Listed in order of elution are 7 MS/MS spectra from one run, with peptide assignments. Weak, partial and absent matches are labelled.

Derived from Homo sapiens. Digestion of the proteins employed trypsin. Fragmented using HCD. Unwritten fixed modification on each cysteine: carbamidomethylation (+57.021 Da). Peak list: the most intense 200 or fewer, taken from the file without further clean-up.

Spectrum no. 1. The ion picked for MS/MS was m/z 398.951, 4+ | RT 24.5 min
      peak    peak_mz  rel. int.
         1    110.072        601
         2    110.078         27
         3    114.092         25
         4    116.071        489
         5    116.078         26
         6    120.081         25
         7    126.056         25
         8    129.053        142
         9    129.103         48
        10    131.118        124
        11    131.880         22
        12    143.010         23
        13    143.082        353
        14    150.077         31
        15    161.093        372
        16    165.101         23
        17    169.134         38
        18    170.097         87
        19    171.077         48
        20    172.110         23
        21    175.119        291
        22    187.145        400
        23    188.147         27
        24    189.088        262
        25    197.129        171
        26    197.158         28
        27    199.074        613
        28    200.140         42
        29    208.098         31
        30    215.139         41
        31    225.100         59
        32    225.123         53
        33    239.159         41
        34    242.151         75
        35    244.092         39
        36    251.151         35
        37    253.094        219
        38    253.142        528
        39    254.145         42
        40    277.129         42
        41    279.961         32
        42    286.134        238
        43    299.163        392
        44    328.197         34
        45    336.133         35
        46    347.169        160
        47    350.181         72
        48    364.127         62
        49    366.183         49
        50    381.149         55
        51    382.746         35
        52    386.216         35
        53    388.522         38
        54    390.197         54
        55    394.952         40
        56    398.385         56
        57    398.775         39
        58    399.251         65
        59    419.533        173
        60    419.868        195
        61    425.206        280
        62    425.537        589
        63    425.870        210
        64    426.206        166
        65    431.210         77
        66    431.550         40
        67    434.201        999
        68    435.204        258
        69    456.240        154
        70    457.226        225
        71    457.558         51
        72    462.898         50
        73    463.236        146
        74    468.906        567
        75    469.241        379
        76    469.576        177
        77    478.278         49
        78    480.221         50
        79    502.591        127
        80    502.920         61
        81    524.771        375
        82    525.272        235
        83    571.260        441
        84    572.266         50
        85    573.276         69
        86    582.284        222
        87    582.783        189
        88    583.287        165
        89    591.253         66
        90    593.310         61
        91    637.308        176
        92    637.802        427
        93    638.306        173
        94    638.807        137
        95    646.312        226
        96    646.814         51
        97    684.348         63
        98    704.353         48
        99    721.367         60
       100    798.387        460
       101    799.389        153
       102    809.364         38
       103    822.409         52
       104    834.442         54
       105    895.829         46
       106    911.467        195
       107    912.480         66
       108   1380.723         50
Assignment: STLQDHLNIHSGDR (near certain, 99%)
Molecular formula: C65H105N23O24
Theoretical neutral mass: 1591.7703 Da
Stretches of unproven order: G12-D13
Annotation: immonium H (110.072) | a2 (161.093) | b2-H2O (171.077) | y1 (175.119) | int. TL-CO (187.145) | int. TL-CO+i (188.147) | b2 (189.088) | int. TL-H2O (197.129) | int. TL (215.139) | int. HS (225.100) | int. LQ (242.151) | int. QD (244.092) | int. HL (251.151) | int. DH (253.094) | y5-H2O²⁺ (277.129) | y5²⁺ (286.134) | y3 (347.169) | y9³⁺ (350.181) | y10³⁺ (388.522) | y11³⁺ (431.210) | y4 (434.201) | y4+i (435.204) | y8²⁺ (456.240) | y12³⁺ (468.906) | y12³⁺+i (469.241) | y12³⁺+2i (469.576) | int. HLNI (478.278) | int. DHLN (480.221) | y13³⁺ (502.591) | y9²⁺ (524.771) | y9²⁺+i (525.272) | y5 (571.260) | y5+i (572.266) | y10-H2O²⁺ (573.276) | y10²⁺ (582.284) | y10²⁺+i (582.783) | y10²⁺+2i (583.287) | y11-H2O²⁺ (637.308) | y11-NH3²⁺ (637.802) | y11-NH3²⁺+i (638.306) | y11-NH3²⁺+2i (638.807) | y11²⁺ (646.312) | y11²⁺+i (646.814) | y6 (684.348) | y7 (798.387) | y7+i (799.389) | y8 (911.467)

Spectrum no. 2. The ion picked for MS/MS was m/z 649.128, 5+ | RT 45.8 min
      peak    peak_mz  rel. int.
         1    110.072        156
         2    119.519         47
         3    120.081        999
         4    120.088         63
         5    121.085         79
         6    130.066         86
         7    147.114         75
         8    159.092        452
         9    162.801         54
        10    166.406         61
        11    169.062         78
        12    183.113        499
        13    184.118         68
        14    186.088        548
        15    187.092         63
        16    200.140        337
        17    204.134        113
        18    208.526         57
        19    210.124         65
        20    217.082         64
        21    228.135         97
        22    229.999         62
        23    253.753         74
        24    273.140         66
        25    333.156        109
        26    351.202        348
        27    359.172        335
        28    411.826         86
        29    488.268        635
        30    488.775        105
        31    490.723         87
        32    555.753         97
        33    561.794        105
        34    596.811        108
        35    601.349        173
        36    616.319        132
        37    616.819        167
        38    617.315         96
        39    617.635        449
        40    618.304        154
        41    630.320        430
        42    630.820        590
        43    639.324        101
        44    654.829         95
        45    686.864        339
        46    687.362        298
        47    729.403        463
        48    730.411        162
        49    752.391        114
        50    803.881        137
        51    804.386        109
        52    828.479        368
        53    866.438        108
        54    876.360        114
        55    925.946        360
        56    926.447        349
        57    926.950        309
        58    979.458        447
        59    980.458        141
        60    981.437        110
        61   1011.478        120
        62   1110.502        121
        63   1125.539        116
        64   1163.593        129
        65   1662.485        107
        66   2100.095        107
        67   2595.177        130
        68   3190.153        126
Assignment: QVFGQTTIHQHIPFNWDSEFVQLHFGK selected as M+1 (very likely, 90%)
Molecular formula: C152H214N40O40
Theoretical neutral mass: 3239.5941 Da
Stretches of unproven order: Q1-V2, F3-H11, P13-F14, N15-F20
Annotation: immonium H (110.072) | immonium F (120.081) | immonium F+i (121.085) | y1 (147.114) | immonium W (159.092) | int. GQ (186.088) | int. GQ+i (187.092) | a2 (200.140) | y2 (204.134) | b2-H2O (210.124) | int. SE (217.082) | b2 (228.135) | int. FGQ (333.156) | y3 (351.202) | int. PFN (359.172) | y4 (488.268) | b10-H2O²⁺ (561.794) | y5 (601.349) | y15³⁺ (617.635) | b11-H2O²⁺ (630.320) | b11-NH3²⁺ (630.820) | b11²⁺ (639.324) | b12-H2O²⁺ (686.864) | b12-H2O²⁺+i (687.362) | y6 (729.403) | y6+i (730.411) | y13²⁺ (803.881) | y13²⁺+i (804.386) | y7 (828.479) | b15-NH3²⁺ (866.438) | y15²⁺ (925.946) | y15²⁺+i (926.447) | y15²⁺+2i (926.950)

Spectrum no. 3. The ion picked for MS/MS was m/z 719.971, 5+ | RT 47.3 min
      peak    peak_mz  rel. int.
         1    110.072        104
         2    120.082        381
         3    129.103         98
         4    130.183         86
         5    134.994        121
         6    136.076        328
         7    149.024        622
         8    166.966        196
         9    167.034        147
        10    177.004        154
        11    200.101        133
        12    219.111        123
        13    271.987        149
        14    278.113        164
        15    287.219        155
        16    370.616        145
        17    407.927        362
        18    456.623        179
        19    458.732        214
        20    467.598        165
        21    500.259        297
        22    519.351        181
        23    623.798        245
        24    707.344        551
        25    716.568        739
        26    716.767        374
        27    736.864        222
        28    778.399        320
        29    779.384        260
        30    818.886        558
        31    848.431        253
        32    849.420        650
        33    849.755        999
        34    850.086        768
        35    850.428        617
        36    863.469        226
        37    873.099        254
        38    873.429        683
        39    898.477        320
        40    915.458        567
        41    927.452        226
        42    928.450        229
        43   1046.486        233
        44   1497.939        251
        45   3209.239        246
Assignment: QALKYFNLASQGGHILAFYNLAQMHASGTGVMR selected as M+1 (likely, 65%); QALKYFN[Deamidated]LASQGGHILAFYNLAQMHASGTGVMR (long shot, 15%); something unlisted (long shot, 20%)
Deamidation and a 13C precursor both add about 1 Da.
Annotation under the best match: immonium H (110.072) | immonium F (120.082) | immonium Y (136.076) | b2 (200.101) | y7 (707.344) | y14²⁺ (736.864) | y8 (778.399) | b7-NH3 (848.431) | y24³⁺ (849.420) | y24³⁺+i (849.755) | y24³⁺+2i (850.086) | y24³⁺+3i (850.428) | y25³⁺ (873.099) | y25³⁺+i (873.429) | b17-NH3²⁺ (898.477) | y9 (915.458) | y17²⁺ (927.452) | y10 (1046.486)

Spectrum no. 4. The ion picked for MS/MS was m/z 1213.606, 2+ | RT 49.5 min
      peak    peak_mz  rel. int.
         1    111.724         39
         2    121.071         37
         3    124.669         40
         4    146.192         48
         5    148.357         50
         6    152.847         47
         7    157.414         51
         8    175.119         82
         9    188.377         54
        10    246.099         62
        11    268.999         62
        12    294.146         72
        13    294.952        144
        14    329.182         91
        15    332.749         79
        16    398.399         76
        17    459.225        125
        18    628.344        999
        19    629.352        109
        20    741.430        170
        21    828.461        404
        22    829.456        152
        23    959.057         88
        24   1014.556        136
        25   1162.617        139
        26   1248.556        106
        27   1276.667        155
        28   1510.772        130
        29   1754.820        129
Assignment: TLNPVFDQ[Deamidated]SFDFSVSLPEVQR (toss-up, 45%); TLNPVFDQSFDFSVSLPEVQR selected as M+1 (toss-up, 45%)
Deamidation and a 13C precursor both add about 1 Da.
Annotation under the best match: y1 (175.119) | b3 (329.182) | int. PVFD (459.225) | y5 (628.344) | y5+i (629.352) | y6 (741.430) | y7 (828.461) | y9 (1014.556) | b11-NH3 (1248.556) | y11 (1276.667) | y13 (1510.772) | y15 (1754.820)

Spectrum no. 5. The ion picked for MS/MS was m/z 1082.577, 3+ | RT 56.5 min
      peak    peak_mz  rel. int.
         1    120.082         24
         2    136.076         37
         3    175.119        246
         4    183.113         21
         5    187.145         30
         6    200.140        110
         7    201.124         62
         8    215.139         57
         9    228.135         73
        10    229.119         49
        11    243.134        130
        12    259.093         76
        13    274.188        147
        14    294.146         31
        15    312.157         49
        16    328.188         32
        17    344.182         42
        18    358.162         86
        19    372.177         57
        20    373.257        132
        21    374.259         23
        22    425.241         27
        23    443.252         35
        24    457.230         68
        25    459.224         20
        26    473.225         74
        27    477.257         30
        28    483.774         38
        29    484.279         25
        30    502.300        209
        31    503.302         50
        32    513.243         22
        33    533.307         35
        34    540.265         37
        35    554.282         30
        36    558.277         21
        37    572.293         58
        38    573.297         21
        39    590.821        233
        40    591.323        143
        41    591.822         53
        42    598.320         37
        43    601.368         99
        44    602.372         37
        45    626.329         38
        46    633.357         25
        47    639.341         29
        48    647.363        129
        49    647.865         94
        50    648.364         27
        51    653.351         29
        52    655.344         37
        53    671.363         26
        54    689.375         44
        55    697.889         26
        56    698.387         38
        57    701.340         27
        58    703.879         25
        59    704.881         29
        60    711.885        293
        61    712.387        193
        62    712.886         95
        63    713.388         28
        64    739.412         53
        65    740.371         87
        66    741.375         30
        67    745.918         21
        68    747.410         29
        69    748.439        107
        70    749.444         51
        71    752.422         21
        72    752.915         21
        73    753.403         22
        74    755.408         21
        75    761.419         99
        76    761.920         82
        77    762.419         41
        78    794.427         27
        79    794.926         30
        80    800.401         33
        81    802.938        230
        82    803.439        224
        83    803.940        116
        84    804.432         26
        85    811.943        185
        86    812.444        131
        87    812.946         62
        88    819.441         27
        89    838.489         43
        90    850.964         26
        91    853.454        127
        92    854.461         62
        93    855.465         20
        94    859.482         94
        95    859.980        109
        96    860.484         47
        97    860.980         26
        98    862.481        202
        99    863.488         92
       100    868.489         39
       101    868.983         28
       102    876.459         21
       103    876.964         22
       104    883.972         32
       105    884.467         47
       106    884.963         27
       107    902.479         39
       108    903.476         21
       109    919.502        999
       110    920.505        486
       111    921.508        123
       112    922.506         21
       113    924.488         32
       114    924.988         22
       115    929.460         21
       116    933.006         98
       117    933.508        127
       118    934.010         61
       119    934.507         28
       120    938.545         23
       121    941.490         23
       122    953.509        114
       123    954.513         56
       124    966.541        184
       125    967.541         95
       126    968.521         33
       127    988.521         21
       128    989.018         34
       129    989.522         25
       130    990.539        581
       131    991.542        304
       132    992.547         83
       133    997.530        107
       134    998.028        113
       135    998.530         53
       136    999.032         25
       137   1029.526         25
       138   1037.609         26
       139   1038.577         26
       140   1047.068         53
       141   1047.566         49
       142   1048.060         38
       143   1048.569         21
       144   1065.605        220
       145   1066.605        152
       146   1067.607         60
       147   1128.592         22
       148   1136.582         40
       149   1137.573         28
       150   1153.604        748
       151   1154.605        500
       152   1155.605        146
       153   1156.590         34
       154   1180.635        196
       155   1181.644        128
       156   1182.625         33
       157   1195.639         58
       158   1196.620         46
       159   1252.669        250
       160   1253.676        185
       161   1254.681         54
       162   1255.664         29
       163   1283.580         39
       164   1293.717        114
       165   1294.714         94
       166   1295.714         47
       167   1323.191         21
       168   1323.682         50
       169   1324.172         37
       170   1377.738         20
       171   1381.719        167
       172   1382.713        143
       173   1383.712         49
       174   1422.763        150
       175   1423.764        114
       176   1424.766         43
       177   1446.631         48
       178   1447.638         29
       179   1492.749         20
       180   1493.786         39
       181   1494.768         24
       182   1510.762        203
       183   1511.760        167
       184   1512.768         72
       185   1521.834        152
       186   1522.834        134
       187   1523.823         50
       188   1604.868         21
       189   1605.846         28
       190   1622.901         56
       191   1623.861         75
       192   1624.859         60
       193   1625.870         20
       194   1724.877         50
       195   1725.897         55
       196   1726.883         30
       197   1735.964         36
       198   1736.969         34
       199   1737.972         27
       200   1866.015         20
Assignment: NIPRGSDIIVDLEVTLEEVYAGNFVEVVR (near certain, 99%)
Molecular formula: C145H233N37O47
Theoretical neutral mass: 3244.6980 Da
Stretches of unproven order: N1-I2, P3-D7
Annotation: immonium F (120.082) | immonium Y (136.076) | y1 (175.119) | int. VT-H2O (183.113) | int. TL-CO (187.145) | a2 (200.140) | int. VT (201.124) | int. TL (215.139) | b2 (228.135) | int. DI (229.119) | int. LE (243.134) | int. EE (259.093) | y2 (274.188) | int. IVD (328.188) | int. TLE (344.182) | int. DLE (358.162) | int. LEE (372.177) | y3 (373.257) | y3+i (374.259) | int. LEVT (443.252) | int. VDLE (457.230) | int. TLEE (473.225) | b9²⁺ (483.774) | b9²⁺+i (484.279) | y4 (502.300) | y4+i (503.302) | int. PRGSD (513.243) | b10²⁺ (533.307) | b11²⁺ (590.821) | b11²⁺+i (591.323) | b11²⁺+2i (591.822) | y5 (601.368) | y5+i (602.372) | int. PRGSDI (626.329) | b12²⁺ (647.363) | b12²⁺+i (647.865) | b12²⁺+2i (648.364) | b13²⁺ (711.885) | b13²⁺+i (712.387) | b13²⁺+2i (712.886) | b13²⁺+3i (713.388) | b7 (740.371) | b7+i (741.375) | y6 (748.439) | y6+i (749.444) | b14-H2O²⁺ (752.422) | b14²⁺ (761.419) | b14²⁺+i (761.920) | b14²⁺+2i (762.419) | b15-H2O²⁺ (802.938) | b15-H2O²⁺+i (803.439) | b15-H2O²⁺+2i (803.940) | b15²⁺ (811.943) | b15²⁺+i (812.444) | b15²⁺+2i (812.946) | b8 (853.454) | b8+i (854.461) | b8+2i (855.465) | b16-H2O²⁺ (859.482) | b16-NH3²⁺ (859.980) | b16-NH3²⁺+i (860.484) | b16-NH3²⁺+2i (860.980) | y7 (862.481) | y7+i (863.488) | b16²⁺ (868.489) | y8-NH3 (902.479) | y8-NH3+i (903.476) | y8 (919.502) | y8+i (920.505) | y8+2i (921.508) | y8+3i (922.506) | b17-NH3²⁺ (924.488) | b17-NH3²⁺+i (924.988) | b17²⁺ (933.006) | b17²⁺+i (933.508) | b17²⁺+2i (934.010) | b17²⁺+3i (934.507) | a9 (938.545) | b9 (966.541) | b9+i (967.541) | b18-H2O²⁺ (988.521) | b18-NH3²⁺ (989.018) | b18-NH3²⁺+i (989.522) | y9 (990.539) | y9+i (991.542) | y9+2i (992.547) | b18²⁺ (997.530) | b18²⁺+i (998.028) | b18²⁺+2i (998.530) | b18²⁺+3i (999.032) | a10 (1037.609) | b19²⁺ (1047.068) | b19²⁺+i (1047.566) | b19²⁺+2i (1048.060) | b19²⁺+3i (1048.569) | b10 (1065.605) | b10+i (1066.605) | b10+2i (1067.607) | b20²⁺ (1128.592) | y10-NH3 (1136.582) | y10 (1153.604) | y10+i (1154.605) | y10+2i (1155.605) | b11 (1180.635) | b11+i (1181.644) | y11 (1252.669) | y11+i (1253.676) | y11+2i (1254.681) | b12 (1293.717) | b12+i (1294.714) | b12+2i (1295.714) | b24²⁺ (1323.191) | b24²⁺+i (1323.682) | y12 (1381.719) | y12+i (1382.713) | y12+2i (1383.712) | b13 (1422.763) | b13+i (1423.764) | b13+2i (1424.766) | y13-H2O (1492.749) | y13 (1510.762) | y13+i (1511.760) | y13+2i (1512.768) | b14 (1521.834) | b14+i (1522.834) | b15-H2O (1604.868) | b15-NH3 (1605.846) | y15 (1724.877) | b16 (1735.964) | b16+i (1736.969) | b16+2i (1737.972)

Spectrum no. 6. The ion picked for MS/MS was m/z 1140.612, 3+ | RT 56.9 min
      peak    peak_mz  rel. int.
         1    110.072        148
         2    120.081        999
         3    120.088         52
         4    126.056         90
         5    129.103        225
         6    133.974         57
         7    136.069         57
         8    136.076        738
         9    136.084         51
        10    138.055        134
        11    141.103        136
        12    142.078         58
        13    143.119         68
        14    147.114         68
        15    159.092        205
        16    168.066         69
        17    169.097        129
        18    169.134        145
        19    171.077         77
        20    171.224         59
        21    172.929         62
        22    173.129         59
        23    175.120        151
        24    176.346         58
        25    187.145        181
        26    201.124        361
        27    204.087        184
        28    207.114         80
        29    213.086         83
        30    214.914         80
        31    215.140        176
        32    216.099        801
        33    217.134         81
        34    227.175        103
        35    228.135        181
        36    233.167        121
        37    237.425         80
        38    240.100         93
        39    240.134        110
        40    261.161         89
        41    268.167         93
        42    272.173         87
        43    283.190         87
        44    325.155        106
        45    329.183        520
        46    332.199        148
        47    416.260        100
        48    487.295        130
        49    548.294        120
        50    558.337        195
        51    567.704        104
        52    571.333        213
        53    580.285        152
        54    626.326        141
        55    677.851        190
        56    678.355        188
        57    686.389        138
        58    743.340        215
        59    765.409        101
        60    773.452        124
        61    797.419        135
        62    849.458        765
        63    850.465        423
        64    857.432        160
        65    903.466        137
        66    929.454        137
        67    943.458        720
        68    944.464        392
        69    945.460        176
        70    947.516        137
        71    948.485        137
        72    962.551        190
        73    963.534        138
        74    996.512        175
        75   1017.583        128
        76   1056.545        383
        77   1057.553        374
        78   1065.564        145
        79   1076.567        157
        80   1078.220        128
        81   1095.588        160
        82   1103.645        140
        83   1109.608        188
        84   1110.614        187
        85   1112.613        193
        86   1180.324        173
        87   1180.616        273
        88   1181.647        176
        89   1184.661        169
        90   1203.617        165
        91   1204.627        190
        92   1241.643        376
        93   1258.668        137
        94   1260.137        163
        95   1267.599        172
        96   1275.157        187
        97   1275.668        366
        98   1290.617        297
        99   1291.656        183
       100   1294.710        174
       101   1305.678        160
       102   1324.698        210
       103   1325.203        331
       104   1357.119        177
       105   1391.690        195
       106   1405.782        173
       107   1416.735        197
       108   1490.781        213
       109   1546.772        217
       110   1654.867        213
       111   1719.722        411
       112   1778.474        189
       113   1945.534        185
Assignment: SQLLFALVFTTRYLDLFTSFISLYNTSMK (very likely, 90%)
Molecular formula: C162H247N35O44S
Theoretical neutral mass: 3418.7887 Da
Stretches of unproven order: S1-Q2, L4-L7, V8-F17, T18-S19, S22-L23, N25-M28
Annotation: immonium F (120.081) | y1-H2O (129.103) | immonium Y (136.076) | y1 (147.114) | b2 (216.099) | b3 (329.183) | int. LFA (332.199) | b5-H2O (571.333) | y5 (580.285) | y6 (743.340) | b7 (773.452) | y8 (943.458) | y8+i (944.464) | y8+2i (945.460) | y9 (1056.545) | y9+i (1057.553) | y10 (1203.617) | y10+i (1204.627) | y12 (1391.690)

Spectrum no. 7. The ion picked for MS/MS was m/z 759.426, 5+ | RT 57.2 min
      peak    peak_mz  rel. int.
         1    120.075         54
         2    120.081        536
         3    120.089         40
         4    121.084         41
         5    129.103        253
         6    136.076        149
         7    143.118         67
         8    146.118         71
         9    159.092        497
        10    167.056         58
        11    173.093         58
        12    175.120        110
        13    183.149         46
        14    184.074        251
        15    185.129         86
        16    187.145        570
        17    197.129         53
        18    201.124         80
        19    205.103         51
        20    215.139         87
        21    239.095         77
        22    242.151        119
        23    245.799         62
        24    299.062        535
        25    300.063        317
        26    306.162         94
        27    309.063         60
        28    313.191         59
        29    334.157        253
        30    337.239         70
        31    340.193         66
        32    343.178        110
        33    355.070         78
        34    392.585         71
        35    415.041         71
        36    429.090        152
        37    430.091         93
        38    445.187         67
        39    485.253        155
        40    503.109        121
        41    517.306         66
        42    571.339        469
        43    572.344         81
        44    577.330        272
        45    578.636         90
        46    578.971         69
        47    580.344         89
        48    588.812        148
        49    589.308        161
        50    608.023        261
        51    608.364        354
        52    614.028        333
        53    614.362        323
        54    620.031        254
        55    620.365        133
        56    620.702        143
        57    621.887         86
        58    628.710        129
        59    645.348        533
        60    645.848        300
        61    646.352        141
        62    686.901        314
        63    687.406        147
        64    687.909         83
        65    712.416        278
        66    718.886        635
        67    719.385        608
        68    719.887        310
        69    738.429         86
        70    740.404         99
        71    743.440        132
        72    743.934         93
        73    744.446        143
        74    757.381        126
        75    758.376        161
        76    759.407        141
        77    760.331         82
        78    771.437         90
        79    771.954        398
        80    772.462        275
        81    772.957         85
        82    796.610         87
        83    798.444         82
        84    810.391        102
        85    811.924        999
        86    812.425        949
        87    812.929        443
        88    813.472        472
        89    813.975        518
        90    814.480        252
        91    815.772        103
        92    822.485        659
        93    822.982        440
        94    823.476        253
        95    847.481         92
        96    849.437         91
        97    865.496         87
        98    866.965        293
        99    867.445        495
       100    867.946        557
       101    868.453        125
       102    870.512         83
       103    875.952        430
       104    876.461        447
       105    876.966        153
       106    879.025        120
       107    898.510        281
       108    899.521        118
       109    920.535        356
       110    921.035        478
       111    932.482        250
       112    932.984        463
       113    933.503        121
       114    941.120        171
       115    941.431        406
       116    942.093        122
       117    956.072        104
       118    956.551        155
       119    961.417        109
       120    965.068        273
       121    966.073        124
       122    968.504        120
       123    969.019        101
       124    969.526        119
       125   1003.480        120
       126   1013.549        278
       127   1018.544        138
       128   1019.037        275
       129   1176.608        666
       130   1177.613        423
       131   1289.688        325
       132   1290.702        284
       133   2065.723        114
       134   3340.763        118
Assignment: GVWKGLFARIIMIGTLTALQWFIYDSVKVYFR selected as M+1 (very likely, 85%); something unlisted (long shot, 15%)
Molecular formula: C185H279N43O41S
Theoretical neutral mass: 3791.0789 Da
Stretches of unproven order: G1-W3, K4-M12, S26-V27, K28-V29, Y30-F31
Annotation: immonium F (120.081) | immonium F+i (121.084) | a2 (129.103) | immonium Y (136.076) | immonium W (159.092) | int. TA (173.093) | y1 (175.120) | int. AL (185.129) | int. TL-CO (187.145) | int. TL-H2O (197.129) | int. TL (215.139) | int. LQ (242.151) | int. WF-CO (306.162) | int. WF (334.157) | b3 (343.178) | y3 (485.253) | y9²⁺ (588.812) | b17³⁺ (620.031) | b17³⁺+i (620.365) | b17³⁺+2i (620.702) | y10²⁺ (645.348) | y10²⁺+i (645.848) | y10²⁺+2i (646.352) | b12²⁺ (686.901) | b12²⁺+i (687.406) | b12²⁺+2i (687.909) | y5 (712.416) | y11²⁺ (718.886) | y11²⁺+i (719.385) | y11²⁺+2i (719.887) | b13²⁺ (743.440) | b14²⁺ (771.954) | b14²⁺+i (772.462) | b14²⁺+2i (772.957) | y12²⁺ (811.924) | y12²⁺+i (812.425) | y12²⁺+2i (812.929) | b15-H2O²⁺ (813.472) | b15-NH3²⁺ (813.975) | b15-NH3²⁺+i (814.480) | b15²⁺ (822.485) | b15²⁺+i (822.982) | y13-NH3²⁺ (867.445) | y13-NH3²⁺+i (867.946) | y13-NH3²⁺+2i (868.453) | b16-NH3²⁺ (870.512) | y13²⁺ (875.952) | y13²⁺+i (876.461) | y13²⁺+2i (876.966) | b16²⁺ (879.025) | y7 (898.510) | y7+i (899.521) | b17-H2O²⁺ (920.535) | b17-NH3²⁺ (921.035) | y14²⁺ (932.482) | y14²⁺+i (932.984) | b18-H2O²⁺ (956.072) | b18-NH3²⁺ (956.551) | b18²⁺ (965.068) | y8 (1013.549) | y16²⁺ (1018.544) | y16²⁺+i (1019.037) | y9 (1176.608) | y9+i (1177.613) | y10 (1289.688) | y10+i (1290.702)